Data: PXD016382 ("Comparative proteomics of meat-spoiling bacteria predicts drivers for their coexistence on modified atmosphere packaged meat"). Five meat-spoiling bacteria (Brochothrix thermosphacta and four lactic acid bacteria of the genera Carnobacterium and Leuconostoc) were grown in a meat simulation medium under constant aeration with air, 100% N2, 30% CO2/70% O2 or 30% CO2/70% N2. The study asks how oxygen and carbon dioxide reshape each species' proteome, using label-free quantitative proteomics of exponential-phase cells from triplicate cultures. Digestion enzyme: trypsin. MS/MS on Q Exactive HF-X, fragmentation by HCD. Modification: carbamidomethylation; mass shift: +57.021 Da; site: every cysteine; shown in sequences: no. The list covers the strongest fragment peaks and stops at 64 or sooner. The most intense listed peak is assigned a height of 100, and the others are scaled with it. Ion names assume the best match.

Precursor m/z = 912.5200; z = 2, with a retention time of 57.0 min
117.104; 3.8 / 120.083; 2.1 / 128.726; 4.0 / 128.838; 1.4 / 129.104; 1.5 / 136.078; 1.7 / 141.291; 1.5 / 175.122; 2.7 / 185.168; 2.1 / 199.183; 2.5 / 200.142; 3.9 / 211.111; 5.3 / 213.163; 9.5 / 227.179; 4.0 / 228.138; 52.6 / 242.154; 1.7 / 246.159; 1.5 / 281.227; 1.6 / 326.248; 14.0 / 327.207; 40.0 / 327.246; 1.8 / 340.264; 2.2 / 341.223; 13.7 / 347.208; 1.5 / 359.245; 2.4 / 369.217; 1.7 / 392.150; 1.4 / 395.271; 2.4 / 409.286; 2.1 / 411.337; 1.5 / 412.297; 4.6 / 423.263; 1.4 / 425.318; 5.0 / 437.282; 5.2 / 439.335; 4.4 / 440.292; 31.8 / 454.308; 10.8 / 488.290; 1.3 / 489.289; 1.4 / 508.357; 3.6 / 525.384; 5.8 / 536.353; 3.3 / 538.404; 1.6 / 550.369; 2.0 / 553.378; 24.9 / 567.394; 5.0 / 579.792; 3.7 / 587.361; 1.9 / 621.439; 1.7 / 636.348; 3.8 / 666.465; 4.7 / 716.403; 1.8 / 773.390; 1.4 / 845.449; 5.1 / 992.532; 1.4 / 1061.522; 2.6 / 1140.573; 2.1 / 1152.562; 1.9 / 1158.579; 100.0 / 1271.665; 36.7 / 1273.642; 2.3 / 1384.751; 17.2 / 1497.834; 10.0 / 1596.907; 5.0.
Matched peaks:
mz,ion
175.122,y1 +R
246.159,y2 +A
359.245,y3 +I
488.290,y4 +E
587.361,y5 +V
716.403,y6 +E
845.449,y7 +E
1061.522,y9 +TD
1158.579,y10 +P
579.792,y10++
1271.665,y11 +I
1384.751,y12 +I
1497.834,y13 +L
1596.907,y14 +V
228.138,b2 +VQ
327.207,b3 +V
440.292,b4 +L
553.378,b5 +I
666.465,b6 +I
1140.573,y10-H2O
211.111,b2-NH3
423.263,b4-NH3
536.353,b5-NH3
200.142,a2
412.297,a4
525.384,a5
185.168,VL-CO internal
199.183,LI-CO internal
213.163,VL internal
227.179,LI internal
326.248,VLI internal
340.264,LII internal
341.223,QVL internal
439.335,VLII internal
454.308,QVLI internal
Shortlist:
1) VQVLIIPTDEEVEIAR (0.99)
Theoretical neutral mass: 1823.0040 Da
Intensity explained: 87%
Bond coverage: 13 of 15
Neutral mass: 1823.025 Da